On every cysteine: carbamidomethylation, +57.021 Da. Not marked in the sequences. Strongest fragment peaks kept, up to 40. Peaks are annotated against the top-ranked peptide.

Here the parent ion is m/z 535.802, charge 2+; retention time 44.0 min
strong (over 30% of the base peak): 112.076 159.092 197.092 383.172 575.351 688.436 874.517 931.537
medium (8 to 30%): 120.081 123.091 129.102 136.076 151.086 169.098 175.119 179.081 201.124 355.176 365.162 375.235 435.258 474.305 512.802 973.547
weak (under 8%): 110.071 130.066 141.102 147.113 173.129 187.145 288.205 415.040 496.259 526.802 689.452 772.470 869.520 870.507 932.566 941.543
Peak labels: y1 at 175.12, y2 at 288.21, y3 at 375.24, y4 at 474.31, y5 at 575.35, y6 at 688.44, y7 at 874.52, y8 at 931.54, b2 at 197.09, b3 at 383.17, b4 at 496.26, b2-H2O at 179.08, b3-H2O at 365.16, a1 at 112.08, a2 at 169.10, a3 at 355.18, parent-H2O(2+) at 526.80, internal TV-CO at 173.13, internal TV at 201.12, immonium W at 159.09
Putative peptide: (+42.01)-PGWLTVSLR, near certain
Theoretical neutral mass: 1069.5920 Da | Intensity explained: 82% | Species: Homo sapiens | Order not fixed by the main ion series: none

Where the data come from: The biological source of the sample is Homo sapiens. Enzymatic digestion was performed using trypsin. Fragmentation mode: HCD.